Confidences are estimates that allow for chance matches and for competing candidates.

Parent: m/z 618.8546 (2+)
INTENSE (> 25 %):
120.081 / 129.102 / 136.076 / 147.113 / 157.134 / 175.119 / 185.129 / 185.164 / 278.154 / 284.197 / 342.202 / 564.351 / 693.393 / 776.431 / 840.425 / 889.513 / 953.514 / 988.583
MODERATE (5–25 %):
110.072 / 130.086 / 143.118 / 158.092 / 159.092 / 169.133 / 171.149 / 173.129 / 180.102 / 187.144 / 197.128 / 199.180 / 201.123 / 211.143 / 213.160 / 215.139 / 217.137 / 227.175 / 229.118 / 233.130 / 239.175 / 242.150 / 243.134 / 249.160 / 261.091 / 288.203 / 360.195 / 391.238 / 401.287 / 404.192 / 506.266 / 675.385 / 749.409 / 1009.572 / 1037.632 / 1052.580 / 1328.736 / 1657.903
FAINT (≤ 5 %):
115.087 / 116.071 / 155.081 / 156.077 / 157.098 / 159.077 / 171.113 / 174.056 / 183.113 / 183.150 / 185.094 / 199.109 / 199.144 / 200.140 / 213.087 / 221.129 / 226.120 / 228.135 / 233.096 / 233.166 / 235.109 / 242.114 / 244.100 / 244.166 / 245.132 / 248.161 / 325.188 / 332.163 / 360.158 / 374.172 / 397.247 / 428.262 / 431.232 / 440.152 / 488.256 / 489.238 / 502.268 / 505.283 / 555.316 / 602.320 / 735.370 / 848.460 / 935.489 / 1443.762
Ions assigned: {"175.119": "y1+", "288.203": "y2+", "401.287": "y3+", "564.351": "y4+", "693.393": "y5+", "840.425": "y6+", "953.514": "y7+", "1052.580": "y8+", "185.129": "b2+", "284.197": "b3+", "158.092": "y1-NH3+", "675.385": "y5-H2O+", "776.431": "y6-CH4SO+", "889.513": "y7-CH4SO+", "988.583": "y8-CH4SO+", "157.134": "a2+", "360.195": "internal-VLM(+15.99)", "440.152": "internal-M(+15.99)EY", "489.238": "internal-VLM(+15.99)E", "136.076": "imm(Y)"}
Top hit: ALVLM(+15.99)EYLIR (99%)
Modifications: oxidation on M5
Error: -0.1 ppm
Bond coverage: 8 of 9
Residues the ladder does not order: A1-L2

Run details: Species listed for the study: Spodoptera frugiperda and Trichoplusia ni. Recorded for this sample: strain: Sf21; material: cells; extract: tryptic peptides, high pH reversed-phase prefractionated; method: MaxQuant Andromeda peak list, HCD FTMS. Digestion enzyme: trypsin. Peaks come from MaxQuant's processed lists, in which most multiply charged fragments are given as 1+.